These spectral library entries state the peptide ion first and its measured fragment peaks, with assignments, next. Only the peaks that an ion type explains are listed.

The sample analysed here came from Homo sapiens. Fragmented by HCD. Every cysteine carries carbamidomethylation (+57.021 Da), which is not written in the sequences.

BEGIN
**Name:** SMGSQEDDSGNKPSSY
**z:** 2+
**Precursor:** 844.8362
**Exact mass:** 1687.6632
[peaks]
(145.061 : 8) <GS internal>
(182.082 : 18) <y1+>
(185.093 : 14) <PS internal>
(191.085 : 73) <a2+>
(216.099 : 9) <SQ internal>
(219.080 : 51) <b2+>
(251.103 : 7) <y2-H2O+>
(254.115 : 9) <PSS-H2O internal>
(255.109 : 8) <GSQ-H2O internal>
(258.109 : 7) <QE internal>
(269.114 : 33) <y2+>
(272.124 : 9) <PSS internal>
(273.120 : 11) <GSQ internal>
(276.102 : 30) <b3+>
(345.120 : 11) <b4-H2O+>
(363.134 : 13) <b4+>
(402.162 : 8) <GSQE internal>
(435.187 : 8) <y4-H2O+>
(453.199 : 100) <y4+>
(473.183 : 18) <b5-H2O+>
(491.193 : 12) <b5+>
(581.295 : 37) <y5+>
(602.224 : 11) <b6-H2O+>
(620.236 : 12) <b6+>
(654.773 : 8) <y12-H2O++>
(655.275 : 11) <y12-H2O++ isotope>
(663.782 : 9) <y12++>
(695.333 : 11) <y6+>
(726.797 : 13) <y14-H2O++>
(735.259 : 10) <b7+>
(735.799 : 10) <y14++>
(736.302 : 12) <y14++ isotope>
(752.359 : 39) <y7+>
(835.839 : 8) <precursor-H2O++>
(836.330 : 14) <precursor-NH3++>
(839.393 : 49) <y8+>
(850.282 : 12) <b8+>
(954.418 : 35) <y9+>
(1052.427 : 7) <y10-NH3+>
(1069.447 : 66) <y10+>
(1180.476 : 15) <y11-H2O+>
(1198.489 : 74) <y11+>
(1219.459 : 7) <b12-NH3+>
(1236.478 : 14) <b12+>
(1308.538 : 7) <y12-H2O+>
(1413.576 : 12) <y13+>
(1470.601 : 40) <y14+>
END
Posterior probability: 99%